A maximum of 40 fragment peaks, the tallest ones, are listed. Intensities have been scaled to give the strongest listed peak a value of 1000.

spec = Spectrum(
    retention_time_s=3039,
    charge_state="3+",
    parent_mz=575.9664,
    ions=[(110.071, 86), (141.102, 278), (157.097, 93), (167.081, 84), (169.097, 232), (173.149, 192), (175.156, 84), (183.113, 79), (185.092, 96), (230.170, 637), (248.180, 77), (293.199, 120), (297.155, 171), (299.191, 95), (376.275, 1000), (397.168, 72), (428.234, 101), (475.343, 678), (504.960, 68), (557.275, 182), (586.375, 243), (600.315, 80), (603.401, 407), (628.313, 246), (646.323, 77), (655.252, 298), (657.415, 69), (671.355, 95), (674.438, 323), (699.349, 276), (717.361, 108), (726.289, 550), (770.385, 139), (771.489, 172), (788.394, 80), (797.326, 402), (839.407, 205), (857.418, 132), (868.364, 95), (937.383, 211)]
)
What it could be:
* (tmt)-S(ph)EEAAASPAQVK(tmt) (prob. 99%)
Mods: a TMT 6/10/11-plex tag on the N-terminus, phosphorylation on S1 and a TMT 6/10/11-plex tag on K12
Molecular formula: C65[13C]8H123N16[15N]2O27P
Calculated monoisotopic mass: 1724.8752 Da
Bonds covered: 10 of 11
Protein match: Treacle protein (TCOF1, Q13428)
Location: 771-782
Taxon: Homo sapiens
Neutral mass: 1724.877 Da
Assigned peaks:
ion	m/z
int. PA-CO	141.102
int. SP-CO	157.097
int. SP-H2O	167.081
int. PA	169.097
int. SP	185.092
cleaved tag	230.170
int. PAQ	297.155
y1	376.275
b1	397.168
b2-H3PO4	428.234
y2	475.343
b3-H3PO4	557.275
y3-NH3	586.375
y3	603.401
b4-H3PO4	628.313
b3	655.252
y4-NH3	657.415
y4	674.438
b5-H3PO4	699.349
b4	726.289
b6-H3PO4	770.385
y5	771.489
b5	797.326
b7-H3PO4	857.418
b6	868.364
b7-H2O	937.383

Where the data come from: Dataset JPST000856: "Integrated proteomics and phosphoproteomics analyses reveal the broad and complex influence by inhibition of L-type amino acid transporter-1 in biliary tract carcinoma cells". The biological source of the sample is Homo sapiens. Conditions of this sample: strain: HuCCT1; material: biliary tract cancer cells; extract: IMAC phosphopeptide enrichment. Enzyme used for proteolysis: trypsin. The data come from Q Exactive.